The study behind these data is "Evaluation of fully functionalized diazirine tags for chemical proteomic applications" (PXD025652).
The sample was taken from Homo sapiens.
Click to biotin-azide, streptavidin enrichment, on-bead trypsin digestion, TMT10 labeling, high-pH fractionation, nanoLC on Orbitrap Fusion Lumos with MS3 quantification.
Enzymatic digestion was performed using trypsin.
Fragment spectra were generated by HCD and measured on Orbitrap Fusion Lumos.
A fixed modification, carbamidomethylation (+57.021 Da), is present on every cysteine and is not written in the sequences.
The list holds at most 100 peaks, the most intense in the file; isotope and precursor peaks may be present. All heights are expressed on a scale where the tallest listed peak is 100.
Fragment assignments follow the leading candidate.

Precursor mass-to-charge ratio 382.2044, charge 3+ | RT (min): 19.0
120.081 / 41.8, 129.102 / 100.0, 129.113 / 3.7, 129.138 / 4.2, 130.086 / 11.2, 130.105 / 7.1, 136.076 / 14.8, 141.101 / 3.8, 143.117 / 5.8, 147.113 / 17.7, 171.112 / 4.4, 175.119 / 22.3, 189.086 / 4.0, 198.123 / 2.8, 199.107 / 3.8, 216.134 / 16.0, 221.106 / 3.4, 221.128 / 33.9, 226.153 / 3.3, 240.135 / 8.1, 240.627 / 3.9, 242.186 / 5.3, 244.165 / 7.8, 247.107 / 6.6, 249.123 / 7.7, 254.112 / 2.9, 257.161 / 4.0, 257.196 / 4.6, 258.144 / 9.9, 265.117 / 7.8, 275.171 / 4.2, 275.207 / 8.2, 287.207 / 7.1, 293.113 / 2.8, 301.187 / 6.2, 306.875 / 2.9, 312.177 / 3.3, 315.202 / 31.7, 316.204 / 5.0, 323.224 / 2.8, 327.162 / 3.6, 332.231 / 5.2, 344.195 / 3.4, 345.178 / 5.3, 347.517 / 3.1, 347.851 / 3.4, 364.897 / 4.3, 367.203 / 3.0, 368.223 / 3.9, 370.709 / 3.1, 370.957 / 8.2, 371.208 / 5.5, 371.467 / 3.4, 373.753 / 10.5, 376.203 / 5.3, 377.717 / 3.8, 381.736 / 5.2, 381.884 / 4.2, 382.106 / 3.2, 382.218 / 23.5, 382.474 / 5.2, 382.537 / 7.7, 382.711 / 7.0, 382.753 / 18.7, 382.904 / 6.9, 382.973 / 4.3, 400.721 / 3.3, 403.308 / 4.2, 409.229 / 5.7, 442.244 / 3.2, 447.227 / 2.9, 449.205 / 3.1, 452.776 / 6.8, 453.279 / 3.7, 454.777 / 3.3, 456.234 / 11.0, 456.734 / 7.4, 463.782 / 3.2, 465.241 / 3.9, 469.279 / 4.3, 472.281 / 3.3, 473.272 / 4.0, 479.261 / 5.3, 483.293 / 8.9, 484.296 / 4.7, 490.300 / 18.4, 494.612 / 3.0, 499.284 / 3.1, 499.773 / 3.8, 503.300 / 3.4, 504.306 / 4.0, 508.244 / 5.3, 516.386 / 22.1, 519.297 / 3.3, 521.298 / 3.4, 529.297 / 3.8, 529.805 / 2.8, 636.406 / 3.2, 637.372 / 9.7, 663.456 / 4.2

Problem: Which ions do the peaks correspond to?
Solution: y1 +K = 147.113, y2 +Q = 275.171, y4 +SK = 490.300, y5 +F = 637.372, y6(2+) +Y = 400.721, y7(2+) +E = 465.241, y8(2+) +K = 529.297, b2 +SK = 216.134, b3 +E = 345.178, b4 +Y = 508.244, y1-18 = 129.102, y1-17 = 130.086, y2-18 = 257.161, y2-17 = 258.144, y4-18 = 472.281, y4-17 = 473.272, y7-18(2+) = 456.234, b2-18 = 198.123, b2-17 = 199.107, b3-18 = 327.162, parent-18(3+) = 376.203, internal SKQ = 344.195, imm F = 120.081, imm Y = 136.076, y7-18(2+) isotope = 456.734

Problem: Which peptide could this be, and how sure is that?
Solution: SKEYFSKQK
Estimated confidence: 0.99
Alternatives: none found

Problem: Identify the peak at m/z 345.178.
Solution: m/z 345.178: b3, the first 3 residues (SKE), charge 1+.

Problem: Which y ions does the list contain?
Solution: y1, y2, y4, y5, y6, y7 and y8.

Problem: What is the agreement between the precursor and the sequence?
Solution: The mass error is -0.9 ppm, as the calculated m/z is 382.2048.

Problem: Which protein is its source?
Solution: Peroxiredoxin-1 (PRDX1, Q06830), residues 191 to 199.